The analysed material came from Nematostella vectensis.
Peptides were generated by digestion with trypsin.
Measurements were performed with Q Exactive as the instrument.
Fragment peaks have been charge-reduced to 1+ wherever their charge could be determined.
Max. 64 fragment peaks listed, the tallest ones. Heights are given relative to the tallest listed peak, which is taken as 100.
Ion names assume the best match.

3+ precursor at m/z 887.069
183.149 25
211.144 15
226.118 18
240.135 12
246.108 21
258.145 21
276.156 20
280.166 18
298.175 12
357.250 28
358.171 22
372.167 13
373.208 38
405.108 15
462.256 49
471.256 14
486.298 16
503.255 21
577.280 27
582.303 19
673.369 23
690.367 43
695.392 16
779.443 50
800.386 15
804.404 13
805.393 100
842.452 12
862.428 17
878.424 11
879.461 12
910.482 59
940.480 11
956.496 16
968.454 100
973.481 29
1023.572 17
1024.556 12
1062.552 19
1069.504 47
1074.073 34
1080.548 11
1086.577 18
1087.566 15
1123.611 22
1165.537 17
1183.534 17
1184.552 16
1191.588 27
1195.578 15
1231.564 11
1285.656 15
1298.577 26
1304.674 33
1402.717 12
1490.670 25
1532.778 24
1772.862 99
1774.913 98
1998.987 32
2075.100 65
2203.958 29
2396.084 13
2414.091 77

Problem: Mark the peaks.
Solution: 276.16 y2 +EK, 462.26 y4 +SV, 577.28 y5 +D, 690.37 y6 +L, 805.39 y7 +D, 968.45 y8 +Y, 1069.50 y9 +T, 1183.53 y10 +N, 1298.58 y11 +D, 2203.96 y18, 2414.09 y20 +PL, 246.11 b3 +TGS, 940.48 b9, 1087.57 b10 +F, 258.15 y2-H2O, 1165.54 y10-H2O, 2396.08 y20-H2O, 280.17 internal SPL-H2O, 298.18 internal SPL, 372.17 internal SFH, 582.30 internal PLSFH, 695.39 internal PLSFHL

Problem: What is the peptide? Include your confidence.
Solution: TGSPLSFHLFNC[Carbamidomethyl]DNTYDLDSVEK (near certain, 99%)

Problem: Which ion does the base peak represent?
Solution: Peak at m/z 805.393, assigned y7: the last 7 residues (DLDSVEK), charge 1+.

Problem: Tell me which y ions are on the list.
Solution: y2, y4, y5, y6, y7, y8, y9, y10, y11, y18 and y20.

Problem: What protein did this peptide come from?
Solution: Uncharacterized protein (NEMVEDRAFT_v1g247679, A7SVQ5), residues 5 to 27.